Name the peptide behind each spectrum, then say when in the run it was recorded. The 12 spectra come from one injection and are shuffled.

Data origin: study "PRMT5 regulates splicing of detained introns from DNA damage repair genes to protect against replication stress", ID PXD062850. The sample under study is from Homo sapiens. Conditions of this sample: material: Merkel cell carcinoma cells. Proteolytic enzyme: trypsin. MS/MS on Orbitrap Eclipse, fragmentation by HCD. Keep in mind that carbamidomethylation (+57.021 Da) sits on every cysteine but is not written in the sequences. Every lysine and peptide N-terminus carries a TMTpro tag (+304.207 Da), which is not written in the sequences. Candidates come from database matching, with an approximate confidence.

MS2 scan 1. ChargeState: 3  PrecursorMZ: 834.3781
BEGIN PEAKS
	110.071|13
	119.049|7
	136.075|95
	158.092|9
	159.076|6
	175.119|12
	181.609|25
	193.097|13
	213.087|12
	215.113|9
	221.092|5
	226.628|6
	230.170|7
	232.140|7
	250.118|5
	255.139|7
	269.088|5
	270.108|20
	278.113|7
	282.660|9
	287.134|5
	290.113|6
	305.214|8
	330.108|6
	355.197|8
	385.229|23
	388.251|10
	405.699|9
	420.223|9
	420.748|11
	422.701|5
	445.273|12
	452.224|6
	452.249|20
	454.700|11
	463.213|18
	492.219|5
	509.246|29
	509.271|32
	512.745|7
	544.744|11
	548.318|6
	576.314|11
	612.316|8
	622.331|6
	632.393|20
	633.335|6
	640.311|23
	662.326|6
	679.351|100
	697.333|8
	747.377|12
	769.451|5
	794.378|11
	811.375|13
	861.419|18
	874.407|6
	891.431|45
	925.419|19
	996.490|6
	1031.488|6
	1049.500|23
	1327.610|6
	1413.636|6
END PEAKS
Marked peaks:
- 175.119: y1
- 232.140: y2
- 452.224: y4
- 509.246: y5
- 622.331: y6
- 679.351: y7
- 794.378: y8
- 891.431: y9
- 1049.500: y11
- 1413.636: y15
- 452.249: b1
- 509.271: b2
- 640.311: b3
- 697.333: b4
- 811.375: b5
- 925.419: b6
- 158.092: y1-NH3
- 215.113: y2-NH3
- 492.219: y5-NH3
- 662.326: y7-NH3
- 874.407: y9-NH3
- 1031.488: y11-H2O
- 445.273: b2-CH4SO
- 576.314: b3-CH4SO
- 633.335: b4-CH4SO
- 747.377: b5-CH4SO
- 861.419: b6-CH4SO
- 612.316: a3
- 159.076: internal-GT
- 193.097: internal-GY-CO
- 213.087: internal-PD
- 221.092: internal-GY
- 250.118: internal-NY-CO
- 270.108: internal-PDG
- 278.113: internal-NY
- 136.075: immonium Y
- 305.214: cleaved tag
Putative peptide: M[+15.9949]GMGNNYSGGYGTPDGLGGYGR - 99%
Retention time: 25.1 min

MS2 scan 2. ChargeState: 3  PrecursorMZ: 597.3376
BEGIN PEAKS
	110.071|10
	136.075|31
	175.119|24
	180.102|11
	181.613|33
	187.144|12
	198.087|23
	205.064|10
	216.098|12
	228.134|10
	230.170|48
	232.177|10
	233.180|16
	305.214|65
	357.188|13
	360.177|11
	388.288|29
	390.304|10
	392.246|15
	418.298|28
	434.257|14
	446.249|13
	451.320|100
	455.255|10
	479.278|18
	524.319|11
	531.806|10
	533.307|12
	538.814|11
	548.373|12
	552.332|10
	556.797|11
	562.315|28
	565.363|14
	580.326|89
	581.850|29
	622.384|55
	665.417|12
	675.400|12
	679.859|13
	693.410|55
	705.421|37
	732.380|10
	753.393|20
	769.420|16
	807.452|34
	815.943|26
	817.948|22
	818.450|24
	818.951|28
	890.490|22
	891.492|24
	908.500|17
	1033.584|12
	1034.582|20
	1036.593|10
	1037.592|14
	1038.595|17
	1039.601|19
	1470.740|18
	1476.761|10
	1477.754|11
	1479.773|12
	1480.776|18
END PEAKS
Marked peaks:
- 451.320: y1
- 565.363: y2
- 622.384: y3
- 769.420: y4
- 392.246: b1
- 479.278: b2
- 580.326: b3
- 693.410: b4
- 807.452: b5
- 908.500: b6
- 705.421: y4-CH4SO
- 562.315: b3-H2O
- 675.400: b4-H2O
- 890.490: b6-H2O
- 552.332: a3
- 665.417: a4
- 305.214: cleaved tag
- 891.492: b6-H2O isotope
Putative peptide: SSTINTIM[+15.9949]GNK - 99%
Retention time: 34.9 min

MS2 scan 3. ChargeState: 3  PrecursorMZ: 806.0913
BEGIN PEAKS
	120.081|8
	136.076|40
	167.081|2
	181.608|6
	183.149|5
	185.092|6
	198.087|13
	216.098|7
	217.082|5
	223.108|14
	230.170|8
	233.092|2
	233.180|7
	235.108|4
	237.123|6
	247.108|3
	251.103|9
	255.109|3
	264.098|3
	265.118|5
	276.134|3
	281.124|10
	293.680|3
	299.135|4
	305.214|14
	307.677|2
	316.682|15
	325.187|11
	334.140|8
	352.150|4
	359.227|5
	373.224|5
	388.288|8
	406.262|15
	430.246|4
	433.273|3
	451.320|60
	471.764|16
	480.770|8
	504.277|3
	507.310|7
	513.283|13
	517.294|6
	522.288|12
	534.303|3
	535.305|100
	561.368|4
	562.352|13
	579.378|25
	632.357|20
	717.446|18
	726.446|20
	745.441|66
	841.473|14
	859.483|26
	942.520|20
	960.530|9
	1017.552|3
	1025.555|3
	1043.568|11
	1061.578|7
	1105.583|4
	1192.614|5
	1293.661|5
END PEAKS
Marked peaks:
- 451.320: y1
- 579.378: y2
- 726.446: y3
- 841.473: y4
- 942.520: y5
- 471.764: y5²⁺
- 1105.583: y6
- 1192.614: y7
- 406.262: b1
- 535.305: b2
- 632.357: b3
- 745.441: b4
- 859.483: b5
- 960.530: b6
- 1061.578: b7
- 561.368: y2-H2O
- 562.352: y2-NH3
- 517.294: b2-H2O
- 1043.568: b7-H2O
- 1293.661: b9-H2O
- 507.310: a2
- 717.446: a4
- 198.087: internal-NT-H2O
- 216.098: internal-NT
- 217.082: internal-TD
- 223.108: internal-YS-CO
- 233.092: internal-YS-H2O
- 237.123: internal-TY-CO
- 247.108: internal-TY-H2O
- 251.103: internal-YS
- 265.118: internal-TY
- 276.134: internal-FQ
- 325.187: internal-PIN
- 334.140: internal-TYS-H2O
- 352.150: internal-TYS
- 120.081: immonium F
- 136.076: immonium Y
- 305.214: cleaved tag
Putative peptide: TEPINTTYSYTDFQK - 99%
Retention time: 38.6 min

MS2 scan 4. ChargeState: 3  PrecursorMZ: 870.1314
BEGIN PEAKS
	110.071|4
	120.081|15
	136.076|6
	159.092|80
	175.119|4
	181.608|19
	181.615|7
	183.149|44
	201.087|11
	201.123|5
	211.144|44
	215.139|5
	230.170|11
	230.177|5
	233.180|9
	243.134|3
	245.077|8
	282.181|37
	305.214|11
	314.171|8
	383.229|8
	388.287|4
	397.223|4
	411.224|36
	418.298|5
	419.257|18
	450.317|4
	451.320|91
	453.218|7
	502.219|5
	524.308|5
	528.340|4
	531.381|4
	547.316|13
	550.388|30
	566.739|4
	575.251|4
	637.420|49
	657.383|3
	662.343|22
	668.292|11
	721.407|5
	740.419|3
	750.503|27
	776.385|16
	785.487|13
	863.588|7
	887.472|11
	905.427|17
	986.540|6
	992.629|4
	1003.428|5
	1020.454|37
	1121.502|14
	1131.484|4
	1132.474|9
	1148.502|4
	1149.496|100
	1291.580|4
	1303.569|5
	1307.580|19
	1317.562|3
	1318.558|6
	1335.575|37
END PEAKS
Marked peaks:
- 451.320: y1
- 550.388: y2
- 637.420: y3
- 750.503: y4
- 863.588: y5
- 992.629: y6
- 419.257: b1
- 547.316: b2
- 662.343: b3
- 776.385: b4
- 905.427: b5
- 1020.454: b6
- 1149.496: b7
- 1335.575: b8
- 1003.428: b6-NH3
- 1131.484: b7-H2O
- 1132.474: b7-NH3
- 1317.562: b8-H2O
- 1318.558: b8-NH3
- 1121.502: a7
- 1307.580: a8
- 183.149: internal-PL-CO
- 201.087: internal-AE
- 201.123: internal-LS
- 211.144: internal-PL
- 215.139: internal-EI-CO
- 243.134: internal-EI
- 245.077: internal-ED
- 282.181: internal-PLA
- 314.171: internal-LAE
- 397.223: internal-WPL
- 411.224: internal-PLAE
- 524.308: internal-PLAEI
- 159.092: immonium W
- 305.214: cleaved tag
Putative peptide: NQDNEDEWPLAEILSVK - 99%
Retention time: 84.5 min

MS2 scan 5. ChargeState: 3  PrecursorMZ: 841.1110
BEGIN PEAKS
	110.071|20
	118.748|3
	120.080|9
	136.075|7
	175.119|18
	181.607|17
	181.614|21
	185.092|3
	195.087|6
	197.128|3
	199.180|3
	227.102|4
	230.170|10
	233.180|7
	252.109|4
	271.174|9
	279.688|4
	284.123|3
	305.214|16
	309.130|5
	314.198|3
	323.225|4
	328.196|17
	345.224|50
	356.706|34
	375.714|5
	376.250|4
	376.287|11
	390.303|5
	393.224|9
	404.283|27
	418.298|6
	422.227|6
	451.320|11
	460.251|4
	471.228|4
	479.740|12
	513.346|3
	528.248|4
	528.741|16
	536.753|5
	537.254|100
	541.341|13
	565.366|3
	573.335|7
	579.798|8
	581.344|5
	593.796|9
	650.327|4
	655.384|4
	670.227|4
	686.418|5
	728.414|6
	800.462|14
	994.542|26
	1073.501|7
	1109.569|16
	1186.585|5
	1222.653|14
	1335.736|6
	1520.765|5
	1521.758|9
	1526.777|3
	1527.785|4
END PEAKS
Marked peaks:
- 175.119: y1
- 345.224: y3
- 460.251: y4
- 573.335: y5
- 686.418: y6
- 800.462: y7
- 994.542: y9
- 1109.569: y10
- 1222.653: y11
- 1335.736: y12
- 404.283: b1
- 541.341: b2
- 271.174: b2²⁺
- 655.384: b3
- 328.196: b3²⁺
- 356.706: b4²⁺
- 422.227: b5²⁺
- 479.740: b6²⁺
- 1073.501: b7
- 537.254: b7²⁺
- 1186.585: b8
- 593.796: b8²⁺
- 1527.785: b11
- 471.228: b6-NH3²⁺
- 528.248: b7-H2O²⁺
- 528.741: b7-NH3²⁺
- 376.287: a1
- 513.346: a2
- 195.087: internal-GH
- 252.109: internal-HN
- 309.130: internal-HNG
- 110.071: immonium H
- 305.214: cleaved tag
Putative peptide: VHNGMDDLILDGHNILDGLR - 99%
Retention time: 64.3 min

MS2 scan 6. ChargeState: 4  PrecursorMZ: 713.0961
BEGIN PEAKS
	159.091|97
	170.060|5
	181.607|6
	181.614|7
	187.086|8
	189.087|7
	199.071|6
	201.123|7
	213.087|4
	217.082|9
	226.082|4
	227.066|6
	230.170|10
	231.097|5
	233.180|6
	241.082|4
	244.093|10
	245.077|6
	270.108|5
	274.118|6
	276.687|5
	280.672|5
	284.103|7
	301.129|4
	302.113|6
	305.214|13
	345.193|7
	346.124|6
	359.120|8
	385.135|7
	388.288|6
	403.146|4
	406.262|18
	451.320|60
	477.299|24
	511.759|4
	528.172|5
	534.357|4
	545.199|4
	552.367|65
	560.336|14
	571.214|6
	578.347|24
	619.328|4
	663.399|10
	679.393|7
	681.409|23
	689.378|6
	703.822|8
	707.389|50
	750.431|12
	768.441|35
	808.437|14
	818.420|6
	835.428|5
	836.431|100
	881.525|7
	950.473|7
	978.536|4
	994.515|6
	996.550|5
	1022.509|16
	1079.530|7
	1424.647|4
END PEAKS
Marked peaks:
- 451.320: y1
- 552.367: y2
- 276.687: y2²⁺
- 681.409: y3
- 768.441: y4
- 881.525: y5
- 996.550: y6
- 406.262: b1
- 477.299: b2
- 578.347: b3
- 707.389: b4
- 836.431: b5
- 1022.509: b6
- 1079.530: b7
- 1424.647: b10
- 534.357: y2-H2O
- 663.399: y3-H2O
- 750.431: y4-H2O
- 978.536: y6-H2O
- 560.336: b3-H2O
- 689.378: b4-H2O
- 818.420: b5-H2O
- 679.393: a4
- 808.437: a5
- 994.515: a6
- 189.087: internal-SE-CO
- 199.071: internal-SE-H2O
- 201.123: internal-LS
- 213.087: internal-TE-H2O
- 217.082: internal-SE
- 226.082: internal-NE-H2O
- 227.066: internal-ED-H2O
- 231.097: internal-TE
- 244.093: internal-NE
- 245.077: internal-ED
- 274.118: internal-DW-CO
- 301.129: internal-WN
- 302.113: internal-DW
- 346.124: internal-TED
- 359.120: internal-NED
- 403.146: internal-GTED
- 545.199: internal-EDWN
- 159.091: immonium W
- 305.214: cleaved tag
Putative peptide: TATEEWGTEDWNEDLSETK - 99%
Retention time: 45.9 min

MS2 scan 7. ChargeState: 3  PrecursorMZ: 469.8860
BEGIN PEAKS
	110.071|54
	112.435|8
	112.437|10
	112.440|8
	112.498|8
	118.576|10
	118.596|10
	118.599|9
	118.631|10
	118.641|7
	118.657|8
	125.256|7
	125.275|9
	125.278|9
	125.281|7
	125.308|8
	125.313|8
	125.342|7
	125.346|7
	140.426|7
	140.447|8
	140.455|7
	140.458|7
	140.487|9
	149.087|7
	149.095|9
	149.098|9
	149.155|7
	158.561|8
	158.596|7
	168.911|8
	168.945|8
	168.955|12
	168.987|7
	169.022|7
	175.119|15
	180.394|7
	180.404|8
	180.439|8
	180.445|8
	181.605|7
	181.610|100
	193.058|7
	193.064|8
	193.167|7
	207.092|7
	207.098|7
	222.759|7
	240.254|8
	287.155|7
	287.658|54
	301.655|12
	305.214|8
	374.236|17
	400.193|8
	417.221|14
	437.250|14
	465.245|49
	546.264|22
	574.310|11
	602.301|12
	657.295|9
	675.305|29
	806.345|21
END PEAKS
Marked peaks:
- 175.119: y1
- 417.221: y3
- 546.264: y4
- 675.305: y5
- 806.345: y6
- 465.245: b1
- 602.301: b2
- 301.655: b2²⁺
- 400.193: y3-NH3
- 657.295: y5-H2O
- 437.250: a1
- 574.310: a2
- 110.071: immonium H
- 305.214: cleaved tag
Putative peptide: CHMEENQR - 99%
Retention time: 4.7 min

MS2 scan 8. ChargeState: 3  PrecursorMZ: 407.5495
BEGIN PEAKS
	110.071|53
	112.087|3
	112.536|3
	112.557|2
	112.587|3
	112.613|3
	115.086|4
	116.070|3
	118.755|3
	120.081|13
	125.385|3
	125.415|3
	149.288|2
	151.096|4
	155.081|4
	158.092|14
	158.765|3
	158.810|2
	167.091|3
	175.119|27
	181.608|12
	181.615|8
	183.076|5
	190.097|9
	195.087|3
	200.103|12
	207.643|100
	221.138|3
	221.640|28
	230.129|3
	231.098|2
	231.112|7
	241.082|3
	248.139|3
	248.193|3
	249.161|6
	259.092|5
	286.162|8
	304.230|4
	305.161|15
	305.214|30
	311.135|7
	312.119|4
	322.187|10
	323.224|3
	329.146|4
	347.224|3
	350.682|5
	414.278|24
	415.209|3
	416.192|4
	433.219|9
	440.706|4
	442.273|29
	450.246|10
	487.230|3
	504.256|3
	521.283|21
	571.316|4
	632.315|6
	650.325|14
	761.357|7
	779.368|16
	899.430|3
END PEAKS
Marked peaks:
- 175.119: y1
- 322.187: y2
- 450.246: y3
- 521.283: y4
- 650.325: y5
- 779.368: y6
- 442.273: b1
- 221.640: b1²⁺
- 571.316: b2
- 286.162: b2²⁺
- 350.682: b3²⁺
- 158.092: y1-NH3
- 305.161: y2-NH3
- 433.219: y3-NH3
- 504.256: y4-NH3
- 632.315: y5-H2O
- 761.357: y6-H2O
- 414.278: a1
- 200.103: internal-AQ
- 231.098: internal-EE-CO
- 241.082: internal-EE-H2O
- 259.092: internal-EE
- 311.135: internal-EAQ-H2O
- 329.146: internal-EAQ
- 110.071: immonium H
- 112.087: immonium R-NH3
- 120.081: immonium F
- 305.214: cleaved tag
Putative peptide: HEEAQFR - 99%
Retention time: 8.2 min

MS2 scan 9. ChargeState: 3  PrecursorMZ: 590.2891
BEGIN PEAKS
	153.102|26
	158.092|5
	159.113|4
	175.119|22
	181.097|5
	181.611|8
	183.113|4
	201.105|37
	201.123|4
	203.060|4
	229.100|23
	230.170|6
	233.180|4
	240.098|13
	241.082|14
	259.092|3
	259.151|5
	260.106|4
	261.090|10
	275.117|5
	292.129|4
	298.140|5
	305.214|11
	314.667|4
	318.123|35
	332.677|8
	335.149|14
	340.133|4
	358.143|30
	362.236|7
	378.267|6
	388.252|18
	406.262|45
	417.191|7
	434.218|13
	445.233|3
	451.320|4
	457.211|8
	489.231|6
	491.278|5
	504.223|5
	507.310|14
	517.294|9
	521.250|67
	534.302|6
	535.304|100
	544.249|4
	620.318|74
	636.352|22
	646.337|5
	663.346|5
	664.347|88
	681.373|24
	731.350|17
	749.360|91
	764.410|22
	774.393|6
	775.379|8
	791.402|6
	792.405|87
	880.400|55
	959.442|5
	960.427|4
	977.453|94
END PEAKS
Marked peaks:
- 175.119: y1
- 335.149: y2
- 434.218: y3
- 521.250: y4
- 620.318: y5
- 749.360: y6
- 880.400: y7
- 977.453: y8
- 489.231: y8²⁺
- 406.262: b1
- 535.304: b2
- 664.347: b3
- 792.405: b4
- 158.092: y1-NH3
- 318.123: y2-NH3
- 417.191: y3-NH3
- 504.223: y4-NH3
- 731.350: y6-H2O
- 959.442: y8-H2O
- 960.427: y8-NH3
- 544.249: y9-H2O²⁺
- 517.294: b2-H2O
- 646.337: b3-H2O
- 774.393: b4-H2O
- 775.379: b4-NH3
- 378.267: a1
- 507.310: a2
- 636.352: a3
- 764.410: a4
- 201.105: internal-PM-CO
- 229.100: internal-PM
- 241.082: internal-EE-H2O
- 259.092: internal-EE
- 260.106: internal-VC
- 261.090: internal-ME
- 340.133: internal-PME-H2O
- 358.143: internal-PME
- 457.211: internal-PMEV
- 305.214: cleaved tag
Putative peptide: TEEQPMEVSVCR - 99%
Retention time: 17.5 min

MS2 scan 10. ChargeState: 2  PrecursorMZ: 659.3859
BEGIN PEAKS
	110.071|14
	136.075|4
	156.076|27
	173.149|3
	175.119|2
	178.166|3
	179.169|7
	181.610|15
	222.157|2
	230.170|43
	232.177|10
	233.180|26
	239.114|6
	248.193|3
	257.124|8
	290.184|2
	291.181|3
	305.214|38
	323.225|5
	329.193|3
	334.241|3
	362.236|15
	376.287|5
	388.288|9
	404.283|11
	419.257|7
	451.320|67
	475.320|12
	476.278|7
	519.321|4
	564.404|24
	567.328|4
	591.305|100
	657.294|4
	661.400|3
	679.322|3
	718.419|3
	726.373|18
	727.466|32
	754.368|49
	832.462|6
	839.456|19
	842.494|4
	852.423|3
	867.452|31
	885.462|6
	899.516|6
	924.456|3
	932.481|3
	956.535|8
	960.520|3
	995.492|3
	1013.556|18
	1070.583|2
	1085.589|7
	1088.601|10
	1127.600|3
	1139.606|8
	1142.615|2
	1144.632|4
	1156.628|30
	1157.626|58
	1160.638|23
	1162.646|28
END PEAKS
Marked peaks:
- 451.320: y1
- 564.404: y2
- 727.466: y3
- 842.494: y4
- 899.516: y5
- 956.535: y6
- 362.236: b1
- 419.257: b2
- 476.278: b3
- 591.305: b4
- 754.368: b5
- 867.452: b6
- 334.241: a1
- 726.373: a5
- 839.456: a6
- 136.075: immonium Y
- 305.214: cleaved tag
Putative peptide: GGGDYLK - 99%
Retention time: 16.9 min

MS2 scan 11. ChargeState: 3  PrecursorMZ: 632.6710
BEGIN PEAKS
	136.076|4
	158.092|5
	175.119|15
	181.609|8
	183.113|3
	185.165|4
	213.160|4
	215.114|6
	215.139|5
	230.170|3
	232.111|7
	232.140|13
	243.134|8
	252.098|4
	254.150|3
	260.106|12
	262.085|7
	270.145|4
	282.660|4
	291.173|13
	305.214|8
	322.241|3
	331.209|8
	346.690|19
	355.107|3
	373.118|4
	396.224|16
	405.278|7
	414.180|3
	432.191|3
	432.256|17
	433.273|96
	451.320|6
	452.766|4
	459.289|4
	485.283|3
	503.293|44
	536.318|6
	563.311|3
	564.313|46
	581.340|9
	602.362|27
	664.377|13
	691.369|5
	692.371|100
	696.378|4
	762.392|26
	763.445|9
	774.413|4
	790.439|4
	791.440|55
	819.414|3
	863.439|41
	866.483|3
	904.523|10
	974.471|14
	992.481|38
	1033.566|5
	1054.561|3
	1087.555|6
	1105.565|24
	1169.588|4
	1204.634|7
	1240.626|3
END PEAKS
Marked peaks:
- 175.119: y1
- 232.140: y2
- 331.209: y3
- 432.256: y4
- 503.293: y5
- 602.362: y6
- 762.392: y7
- 863.439: y8
- 992.481: y9
- 1105.565: y10
- 1204.634: y11
- 433.273: b1
- 564.313: b2
- 692.371: b3
- 791.440: b4
- 904.523: b5
- 1033.566: b6
- 158.092: y1-NH3
- 215.114: y2-NH3
- 485.283: y5-H2O
- 974.471: y9-H2O
- 1087.555: y10-H2O
- 774.413: b4-NH3
- 405.278: a1
- 536.318: a2
- 664.377: a3
- 763.445: a4
- 185.165: internal-VL-CO
- 213.160: internal-VL
- 215.139: internal-LE-CO
- 232.111: internal-MQ-CO
- 243.134: internal-LE
- 260.106: internal-MQ
- 262.085: internal-TC
- 432.191: internal-TCVA
- 305.214: cleaved tag
Putative peptide: QMQVLETCVATVGR - 99%
Retention time: 40.5 min

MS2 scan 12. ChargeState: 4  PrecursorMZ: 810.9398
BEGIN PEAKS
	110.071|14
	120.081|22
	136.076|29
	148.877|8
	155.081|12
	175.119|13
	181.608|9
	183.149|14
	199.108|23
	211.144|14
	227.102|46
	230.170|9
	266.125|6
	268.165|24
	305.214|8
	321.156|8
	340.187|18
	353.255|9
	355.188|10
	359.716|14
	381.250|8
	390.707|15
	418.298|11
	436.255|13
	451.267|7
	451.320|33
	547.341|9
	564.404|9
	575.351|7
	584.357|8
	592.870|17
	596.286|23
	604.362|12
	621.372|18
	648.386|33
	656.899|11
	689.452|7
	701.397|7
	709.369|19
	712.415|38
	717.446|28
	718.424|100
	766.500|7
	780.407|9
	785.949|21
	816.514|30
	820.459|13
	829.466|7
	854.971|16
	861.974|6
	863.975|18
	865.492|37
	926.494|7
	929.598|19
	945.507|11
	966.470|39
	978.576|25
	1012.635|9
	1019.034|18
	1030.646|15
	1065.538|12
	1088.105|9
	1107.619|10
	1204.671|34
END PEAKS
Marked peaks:
- 175.119: y1
- 451.267: y3
- 621.372: y5
- 718.424: y6
- 359.716: y6²⁺
- 865.492: y7
- 978.576: y8
- 1107.619: y9
- 1204.671: y10
- 418.298: b1
- 547.341: b2
- 604.362: b3
- 717.446: b4
- 816.514: b5
- 929.598: b6
- 1030.646: b7
- 584.357: b8²⁺
- 648.386: b9²⁺
- 712.415: b10²⁺
- 785.949: b11²⁺
- 829.466: b12²⁺
- 1019.034: b15²⁺
- 321.156: y2-NH3
- 701.397: y6-NH3
- 1012.635: b7-H2O
- 575.351: b8-H2O²⁺
- 820.459: b12-H2O²⁺
- 863.975: b13-H2O²⁺
- 945.507: b14-H2O²⁺
- 689.452: a4
- 155.081: internal-PG
- 199.108: internal-EP-CO
- 227.102: internal-EP
- 266.125: internal-HQ
- 268.165: internal-PGL
- 340.187: internal-PEL
- 381.250: internal-PGLI
- 110.071: immonium H
- 120.081: immonium F
- 136.076: immonium Y
- 305.214: cleaved tag
Putative peptide: LEGLVLTHQQFSSYEPELFPGLIYR - 99%
Retention time: 84.2 min